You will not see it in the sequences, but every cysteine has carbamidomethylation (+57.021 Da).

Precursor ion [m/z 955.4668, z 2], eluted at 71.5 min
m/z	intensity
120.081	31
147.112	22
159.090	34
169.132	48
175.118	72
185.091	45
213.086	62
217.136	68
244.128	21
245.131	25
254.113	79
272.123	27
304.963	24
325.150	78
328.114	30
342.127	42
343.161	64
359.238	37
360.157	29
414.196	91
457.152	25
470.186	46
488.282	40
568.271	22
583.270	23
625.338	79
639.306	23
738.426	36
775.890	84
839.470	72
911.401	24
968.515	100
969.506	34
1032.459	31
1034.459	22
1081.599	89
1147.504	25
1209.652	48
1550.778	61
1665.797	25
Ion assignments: {"y1 +R": 175.118, "y3 +AL": 359.238, "y4 +E": 488.282, "y5 +H": 625.338, "y6 +L": 738.426, "y7 +T": 839.470, "y8 +E": 968.515, "y9 +L": 1081.599, "y10 +Q": 1209.652, "y13 +PDE": 1550.778, "y13++": 775.890, "y14 +D": 1665.797, "b2 +IM": 245.131, "b3 +D": 360.157, "a2": 217.136, "int. DP-CO": 185.091, "int. DP": 213.086, "int. DPD": 328.114, "int. PDE": 342.127, "int. DPDE": 457.152, "int. PDEQ": 470.186, "int. PDEQL": 583.270}
Candidates, best first:
* IMDPDEQLETLHEALR (0.99)
Monoisotopic mass: 1908.9251 Da
Error: -3.2 ppm
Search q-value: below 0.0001
Taxon: Mus musculus
Precursor neutral mass: 1908.919 Da
Order taken from the database: I1-M2, P4-E6, A14-L15

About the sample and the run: Sample species: Mus musculus. Peptides were generated by digestion with trypsin. Instrument = Q Exactive HF; fragmentation = HCD.